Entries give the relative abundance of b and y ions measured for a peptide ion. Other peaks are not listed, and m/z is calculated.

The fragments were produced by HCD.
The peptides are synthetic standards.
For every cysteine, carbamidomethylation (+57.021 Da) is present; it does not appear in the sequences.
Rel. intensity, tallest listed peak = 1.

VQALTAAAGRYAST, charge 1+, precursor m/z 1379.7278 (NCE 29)
584.340 = 0.29 "b(6)"
655.377 = 0.69 "b(7)"
796.395 = 0.25 "y(8)"
939.537 = 1.00 "b(10)"
1102.600 = 0.32 "b(11)"
1260.670 = 0.82 "b(13)"

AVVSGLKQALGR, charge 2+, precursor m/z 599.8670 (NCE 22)
171.113 = 0.23 "b(2)"
175.119 = 0.04 "y(1)"
232.140 = 0.11 "y(2)"
270.181 = 0.11 "b(3)"
345.224 = 0.05 "y(3)"
357.213 = 0.05 "b(4)"
416.262 = 0.10 "y(4)"
465.280 = 0.38 "y(9)++"
514.814 = 1.00 "y(10)++"
527.319 = 0.13 "b(6)"
544.320 = 0.22 "y(5)"
564.348 = 0.11 "y(11)++"
672.415 = 0.27 "y(6)"
783.472 = 0.04 "b(8)"
785.499 = 0.04 "y(7)"
842.521 = 0.19 "y(8)"
854.509 = 0.04 "b(9)"
929.553 = 0.44 "y(9)"
967.594 = 0.06 "b(10)"
1028.621 = 0.18 "y(10)"

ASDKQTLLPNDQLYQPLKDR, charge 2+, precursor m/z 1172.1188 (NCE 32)
175.119 = 0.13 "y(1)"
290.146 = 0.05 "y(2)"
402.198 = 0.06 "b(4)"
418.241 = 0.02 "y(3)"
530.257 = 0.18 "b(5)"
628.378 = 0.24 "y(5)"
631.305 = 0.11 "b(6)"
743.886 = 0.03 "y(12)++"
744.389 = 0.19 "b(7)"
756.436 = 0.08 "y(6)"
857.473 = 0.27 "b(8)"
919.500 = 0.07 "y(7)"
954.525 = 0.02 "b(9)"
963.502 = 0.03 "b(17)++"
1032.584 = 0.04 "y(8)"
1035.571 = 0.08 "y(17)++"
1160.642 = 0.19 "y(9)"
1183.595 = 0.03 "b(11)"
1275.669 = 0.03 "y(10)"
1389.712 = 0.03 "y(11)"
1486.765 = 1.00 "y(12)"
1599.849 = 0.20 "y(13)"
1712.933 = 0.06 "y(14)"
1715.860 = 0.02 "b(15)"
1813.981 = 0.06 "y(15)"
1925.997 = 0.02 "b(17)"

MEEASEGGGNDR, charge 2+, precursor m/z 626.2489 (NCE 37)
175.119 = 0.46 "y(1)"
261.090 = 0.83 "b(2)"
290.146 = 0.04 "y(2)"
390.133 = 0.33 "b(3)"
404.189 = 0.03 "y(3)"
461.210 = 0.05 "y(4)"
518.232 = 0.21 "y(5)"
575.253 = 1.00 "y(6)"
704.296 = 0.38 "y(7)"
791.328 = 0.86 "y(8)"
862.365 = 0.63 "y(9)"
991.408 = 0.61 "y(10)"
1120.450 = 0.16 "y(11)"

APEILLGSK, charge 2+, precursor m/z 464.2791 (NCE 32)
147.113 = 0.05 "y(1)"
169.097 = 0.14 "b(2)"
234.145 = 0.05 "y(2)"
259.171 = 0.01 "y(5)++"
291.166 = 0.18 "y(3)"
298.140 = 0.08 "b(3)"
404.250 = 0.17 "y(4)"
411.224 = 0.02 "b(4)"
428.761 = 1.00 "y(8)++"
517.334 = 0.22 "y(5)"
524.308 = 0.01 "b(5)"
630.419 = 0.34 "y(6)"
637.392 = 0.01 "b(6)"
694.413 = 0.01 "b(7)"
759.461 = 0.42 "y(7)"
856.514 = 0.09 "y(8)"

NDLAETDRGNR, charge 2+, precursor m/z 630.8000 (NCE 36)
175.119 = 0.67 "y(1)"
230.077 = 0.43 "b(2)"
289.162 = 0.08 "y(2)"
343.161 = 0.37 "b(3)"
346.183 = 0.53 "y(3)"
359.683 = 0.09 "y(6)++"
502.284 = 0.06 "y(4)"
516.265 = 1.00 "y(9)++"
573.779 = 0.10 "y(10)++"
1086.481 = 0.09 "b(10)"